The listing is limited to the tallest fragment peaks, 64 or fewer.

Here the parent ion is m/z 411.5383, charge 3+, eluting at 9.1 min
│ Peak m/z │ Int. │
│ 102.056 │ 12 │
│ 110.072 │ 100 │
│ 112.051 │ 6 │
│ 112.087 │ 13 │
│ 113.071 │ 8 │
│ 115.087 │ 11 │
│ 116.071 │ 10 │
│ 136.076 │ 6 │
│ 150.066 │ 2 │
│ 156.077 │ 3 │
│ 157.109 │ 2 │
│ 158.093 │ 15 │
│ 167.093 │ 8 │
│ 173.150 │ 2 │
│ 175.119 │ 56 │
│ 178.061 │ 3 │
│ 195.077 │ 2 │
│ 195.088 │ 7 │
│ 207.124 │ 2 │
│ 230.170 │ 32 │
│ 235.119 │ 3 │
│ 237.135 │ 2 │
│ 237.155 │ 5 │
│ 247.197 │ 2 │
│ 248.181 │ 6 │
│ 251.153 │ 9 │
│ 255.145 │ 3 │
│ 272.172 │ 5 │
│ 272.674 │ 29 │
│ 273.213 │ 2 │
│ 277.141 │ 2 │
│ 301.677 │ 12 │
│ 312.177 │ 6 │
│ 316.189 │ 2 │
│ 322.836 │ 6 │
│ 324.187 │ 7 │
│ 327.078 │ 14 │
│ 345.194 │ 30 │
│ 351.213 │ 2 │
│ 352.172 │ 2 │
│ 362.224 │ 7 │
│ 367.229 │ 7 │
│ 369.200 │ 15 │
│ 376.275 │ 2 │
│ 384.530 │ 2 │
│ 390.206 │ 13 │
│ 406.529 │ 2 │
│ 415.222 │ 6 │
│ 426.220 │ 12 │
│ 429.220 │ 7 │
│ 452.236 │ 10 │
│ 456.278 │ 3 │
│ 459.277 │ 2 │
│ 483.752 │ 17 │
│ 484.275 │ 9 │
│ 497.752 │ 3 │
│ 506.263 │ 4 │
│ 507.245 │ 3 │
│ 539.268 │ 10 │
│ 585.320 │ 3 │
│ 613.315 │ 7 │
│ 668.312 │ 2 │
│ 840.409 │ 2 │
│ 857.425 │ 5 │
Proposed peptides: {"[TMT6plex]-DRESM[Oxidation]GHR": 0.95}
PTMs: a TMT 6/10/11-plex tag on the N-terminus and oxidation on M5; Precursor error: +0.0 ppm; Explained intensity: 59%; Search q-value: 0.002; Source protein: Heterogeneous nuclear ribonucleoprotein F (Hnrnpf, Q9Z2X1); Location: 74-81; Stretches of unproven order: E3-M5
Peak annotations:
102.056 → imm. E
110.072 → imm. H
112.087 → imm. R-NH3
157.109 → y1-H2O
158.093 → y1-NH3
167.093 → int. GH-CO
175.119 → y1
195.088 → int. GH
230.170 → tag ion
251.153 → b2²⁺
312.177 → y2
345.194 → b1
352.172 → y3-NH3
369.200 → y3
390.206 → precursor-CH4SO³⁺
452.236 → y4-CH4SO
484.275 → b2-NH3
539.268 → y5-CH4SO
613.315 → b3-NH3
668.312 → y6-CH4SO

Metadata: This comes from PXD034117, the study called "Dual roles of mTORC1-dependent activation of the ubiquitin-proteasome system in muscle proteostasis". The origin of the sample is Mus musculus. Digestion was done with trypsin. Instrument for these spectra: Q Exactive HF.